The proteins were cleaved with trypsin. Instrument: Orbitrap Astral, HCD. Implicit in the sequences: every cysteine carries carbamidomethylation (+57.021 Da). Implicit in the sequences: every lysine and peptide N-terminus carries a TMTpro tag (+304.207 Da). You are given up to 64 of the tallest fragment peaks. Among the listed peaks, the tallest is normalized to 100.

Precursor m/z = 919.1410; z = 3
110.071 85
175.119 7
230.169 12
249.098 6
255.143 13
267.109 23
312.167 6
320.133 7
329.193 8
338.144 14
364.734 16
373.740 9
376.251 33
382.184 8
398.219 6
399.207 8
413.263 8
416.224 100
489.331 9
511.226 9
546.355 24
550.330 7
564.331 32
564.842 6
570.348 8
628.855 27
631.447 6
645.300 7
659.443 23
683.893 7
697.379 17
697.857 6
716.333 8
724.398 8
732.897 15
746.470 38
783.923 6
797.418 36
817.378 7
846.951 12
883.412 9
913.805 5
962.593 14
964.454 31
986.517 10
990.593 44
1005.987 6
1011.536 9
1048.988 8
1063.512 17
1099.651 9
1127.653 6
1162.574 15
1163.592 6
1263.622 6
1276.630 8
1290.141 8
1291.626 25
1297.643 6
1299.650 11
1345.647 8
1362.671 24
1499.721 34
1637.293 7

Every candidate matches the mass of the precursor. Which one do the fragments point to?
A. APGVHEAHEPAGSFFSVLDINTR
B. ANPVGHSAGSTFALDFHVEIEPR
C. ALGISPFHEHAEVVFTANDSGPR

Choose C, ALGISPFHEHAEVVFTANDSGPR. b and y ions matched in the spectrum: 2 for A, 2 for B and 27 for C.

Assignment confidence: 0.99
Labelled peaks:
* 416.224 = y4+
* 110.071 = imm H
* 990.593 = b7+
* 746.470 = b5+
* 797.418 = b12++
* 1499.721 = y14+
* 376.251 = b1+
* 564.331 = b8++
* 964.454 = y9+
* 628.855 = b9++
* 1291.626 = y12+
* 546.355 = b3+
* 1362.671 = y13+
* 659.443 = b4+
* 267.109 = HE internal
* 1063.512 = y10+
* 697.379 = b10++
* 732.897 = b11++
* 1162.574 = y11+
* 962.593 = a7+
* 338.144 = EHA internal
* 255.143 = y2-NH3+
* 846.951 = b13++
* 883.412 = y16++
* 489.331 = b2+
* 511.226 = PFHE internal
* 1099.651 = a8+
* 1011.536 = b16-H2O++
* 1345.647 = y13-NH3+
* 716.333 = y7+
* 1048.988 = y19++
* 382.184 = PFH internal
* 329.193 = y3+
* 817.378 = y8+
* 175.119 = y1+
* 645.300 = y6+
* 320.133 = EHA-H2O internal
* 312.167 = y3-NH3+
* 398.219 = y4-H2O+
* 1127.653 = b8+
* 249.098 = HE-H2O internal
* 631.447 = a4+